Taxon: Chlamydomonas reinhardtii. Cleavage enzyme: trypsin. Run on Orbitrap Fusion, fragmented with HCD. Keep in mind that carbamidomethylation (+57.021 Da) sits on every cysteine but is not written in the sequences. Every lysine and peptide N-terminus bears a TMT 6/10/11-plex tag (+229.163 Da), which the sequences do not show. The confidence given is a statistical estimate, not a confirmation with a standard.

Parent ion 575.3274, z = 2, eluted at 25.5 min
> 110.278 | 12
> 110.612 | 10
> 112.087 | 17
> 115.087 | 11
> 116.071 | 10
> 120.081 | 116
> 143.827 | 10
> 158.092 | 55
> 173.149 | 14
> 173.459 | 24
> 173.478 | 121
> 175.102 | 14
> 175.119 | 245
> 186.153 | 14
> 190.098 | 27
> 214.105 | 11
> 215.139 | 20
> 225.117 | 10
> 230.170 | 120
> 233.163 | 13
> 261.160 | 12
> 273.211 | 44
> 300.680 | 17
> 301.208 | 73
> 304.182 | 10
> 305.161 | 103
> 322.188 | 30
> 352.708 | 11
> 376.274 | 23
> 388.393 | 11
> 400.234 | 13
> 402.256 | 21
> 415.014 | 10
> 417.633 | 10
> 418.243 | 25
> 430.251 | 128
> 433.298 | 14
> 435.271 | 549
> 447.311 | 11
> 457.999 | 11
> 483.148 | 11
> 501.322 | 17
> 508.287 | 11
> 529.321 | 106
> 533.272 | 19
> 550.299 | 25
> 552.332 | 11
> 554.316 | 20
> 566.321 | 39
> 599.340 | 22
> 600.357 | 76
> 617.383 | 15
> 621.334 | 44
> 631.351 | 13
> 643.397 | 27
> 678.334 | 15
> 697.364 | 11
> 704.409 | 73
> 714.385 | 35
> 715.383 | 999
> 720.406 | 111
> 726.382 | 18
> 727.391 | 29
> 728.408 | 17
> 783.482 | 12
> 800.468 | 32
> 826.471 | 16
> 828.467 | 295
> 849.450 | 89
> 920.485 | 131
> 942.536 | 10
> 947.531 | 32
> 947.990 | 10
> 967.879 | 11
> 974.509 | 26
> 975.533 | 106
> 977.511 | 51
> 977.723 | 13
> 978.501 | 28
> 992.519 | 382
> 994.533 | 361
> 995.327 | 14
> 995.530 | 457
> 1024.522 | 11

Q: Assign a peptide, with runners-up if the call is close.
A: AEVADLFR
How sure: 99%
Close rivals: -

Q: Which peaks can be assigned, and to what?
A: b5 715.383 | y3 435.271 | b6 828.467 | y1 175.119 | b2 430.251 | whole tag 230.170 | immonium F 120.081 | y6 720.406 | b3 529.321 | b7 975.533 | y2-NH3 305.161 | y7 849.450 | b4 600.357 | b1 301.208 | y1-NH3 158.092 | y5 621.334 | a1 273.211 | prec-H2O++ 566.321 | a6 800.468 | y2 322.188 | y3-NH3 418.243 | y4 550.299 | a2 402.256 | y4-NH3 533.272 | immonium R-NH3 112.087 | a3 501.322 | int(LF-CO) 233.163 | int(LF) 261.160

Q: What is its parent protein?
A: arginine--tRNA ligase (CHLRE_03g143887v5, A0A2K3DV46), residues 12 to 19.

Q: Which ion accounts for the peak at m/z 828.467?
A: The peak at m/z 828.467 belongs to b6, i.e. the first 6 residues (AEVADL), charge 1+.

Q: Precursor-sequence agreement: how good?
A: The theoretical value, m/z 575.3269, yields a relative error of +0.9 ppm.

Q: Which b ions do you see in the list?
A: b1, b2, b3, b4, b5, b6 and b7.